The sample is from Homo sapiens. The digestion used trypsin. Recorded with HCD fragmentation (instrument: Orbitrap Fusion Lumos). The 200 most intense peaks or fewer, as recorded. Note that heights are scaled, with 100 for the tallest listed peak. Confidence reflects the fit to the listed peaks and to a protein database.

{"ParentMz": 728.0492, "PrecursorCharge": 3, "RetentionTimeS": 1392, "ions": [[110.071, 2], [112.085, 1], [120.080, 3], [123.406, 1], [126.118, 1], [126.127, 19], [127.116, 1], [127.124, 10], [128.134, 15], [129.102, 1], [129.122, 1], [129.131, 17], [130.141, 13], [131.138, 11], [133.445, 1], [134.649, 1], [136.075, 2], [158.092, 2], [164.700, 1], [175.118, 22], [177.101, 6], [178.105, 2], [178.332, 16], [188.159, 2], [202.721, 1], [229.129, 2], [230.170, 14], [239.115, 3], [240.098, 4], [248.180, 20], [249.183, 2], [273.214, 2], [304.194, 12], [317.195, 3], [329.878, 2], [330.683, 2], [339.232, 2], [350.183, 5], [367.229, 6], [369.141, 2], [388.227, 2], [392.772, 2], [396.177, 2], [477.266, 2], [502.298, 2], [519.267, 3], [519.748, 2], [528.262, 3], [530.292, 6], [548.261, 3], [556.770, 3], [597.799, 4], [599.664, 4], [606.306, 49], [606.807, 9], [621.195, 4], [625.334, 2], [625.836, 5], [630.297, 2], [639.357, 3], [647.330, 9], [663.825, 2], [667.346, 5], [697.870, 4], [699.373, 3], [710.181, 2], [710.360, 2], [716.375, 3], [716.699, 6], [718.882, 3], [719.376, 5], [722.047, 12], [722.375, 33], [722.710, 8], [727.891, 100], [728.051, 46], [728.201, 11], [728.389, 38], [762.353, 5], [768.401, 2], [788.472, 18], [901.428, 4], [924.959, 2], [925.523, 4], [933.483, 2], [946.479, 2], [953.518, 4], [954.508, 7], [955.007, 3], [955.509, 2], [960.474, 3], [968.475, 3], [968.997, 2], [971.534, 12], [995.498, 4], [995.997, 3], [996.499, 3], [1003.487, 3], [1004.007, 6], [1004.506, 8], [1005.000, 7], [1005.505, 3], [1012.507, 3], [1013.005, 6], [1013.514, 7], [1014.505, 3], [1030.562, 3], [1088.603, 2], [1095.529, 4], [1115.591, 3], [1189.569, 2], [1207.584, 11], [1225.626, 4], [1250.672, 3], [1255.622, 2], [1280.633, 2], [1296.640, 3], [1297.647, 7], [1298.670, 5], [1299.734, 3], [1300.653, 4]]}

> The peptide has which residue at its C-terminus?
R = arginine.

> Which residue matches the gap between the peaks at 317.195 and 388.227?
Difference 71.032, in line with alanine (A) (residue mass 71.037).

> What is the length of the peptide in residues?
Its length is 17 residues.

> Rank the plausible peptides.
QQELK[TMT6plex]DVGHRDQMAAAR
Probability correct: 99%

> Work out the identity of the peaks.
Imm-H: 110.071
Imm-R-NH3: 112.085
reporter: 126.118
reporter: 126.127
reporter: 127.124
reporter: 128.134
reporter: 129.131
reporter: 130.141
reporter: 131.138
y1-NH3: 158.092
y1: 175.118
a2: 229.129
whole tag: 230.170
b2-H2O: 239.115
b2-NH3: 240.098
y3: 317.195
b3-NH3: 369.141
y4: 388.227
b6-H2O²⁺: 477.266
y5: 519.267
y9-NH3²⁺: 519.748
y9²⁺: 528.262
y10-NH3²⁺: 548.261
y10²⁺: 556.770
y11-NH3²⁺: 597.799
y14³⁺: 599.664
y11²⁺: 606.306
y11²⁺ isotope: 606.807
y6-NH3: 630.297
y6: 647.330
y12²⁺: 663.825
precursor-H2O³⁺: 722.047
precursor-NH3³⁺: 722.375
precursor-NH3³⁺ isotope: 722.710
precursor³⁺: 728.051
precursor³⁺ isotope: 728.389
y7: 762.353
b11²⁺: 768.401
y8-NH3: 901.428
b14-NH3²⁺: 924.959
b14²⁺: 933.483
b6-H2O: 953.518
b6-NH3: 954.508
b6-NH3 isotope: 955.509
b15-NH3²⁺: 960.474
b15²⁺: 968.997
b6: 971.534
b16-H2O²⁺: 995.498
b16-H2O²⁺ isotope: 995.997
b16-H2O²⁺ 2nd isotope: 996.499
y10-NH3: 1095.529